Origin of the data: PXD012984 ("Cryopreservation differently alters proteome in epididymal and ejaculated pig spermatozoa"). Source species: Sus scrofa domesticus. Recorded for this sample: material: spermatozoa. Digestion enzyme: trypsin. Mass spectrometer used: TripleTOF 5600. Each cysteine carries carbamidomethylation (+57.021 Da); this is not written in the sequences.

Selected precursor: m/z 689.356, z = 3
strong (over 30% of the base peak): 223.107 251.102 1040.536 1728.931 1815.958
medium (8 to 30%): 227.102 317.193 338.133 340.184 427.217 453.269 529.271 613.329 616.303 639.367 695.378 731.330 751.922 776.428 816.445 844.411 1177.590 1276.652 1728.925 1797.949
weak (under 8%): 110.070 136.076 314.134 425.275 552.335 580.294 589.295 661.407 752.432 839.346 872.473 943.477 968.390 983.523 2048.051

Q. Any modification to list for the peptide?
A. Modifications to report: none.

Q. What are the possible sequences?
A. SYSPELIVHPVLDSPDAAR (0.99)

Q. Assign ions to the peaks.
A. 110.070: imm H, 136.076: imm Y, 223.107: a2, 227.102: int. PE, 251.102: b2, 314.134: int. SPE, 317.193: y3, 338.133: b3, 340.184: int. PEL, 427.217: int. SPEL, 453.269: int. PELI, 529.271: y5, 552.335: int. PELIV, 580.294: y11-H2O++, 589.295: y11++, 616.303: y6, 695.378: y13++, 731.330: y7, 751.922: y14++, 816.445: y15++, 844.411: y8, 943.477: y9, 1040.536: y10, 1177.590: y11, 1276.652: y12, 1728.931: y16, 1797.949: y17-H2O, 1815.958: y17

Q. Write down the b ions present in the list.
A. b2 and b3.

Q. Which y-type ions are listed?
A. y3, y5, y6, y7, y8, y9, y10, y11, y12, y13, y14, y15, y16 and y17.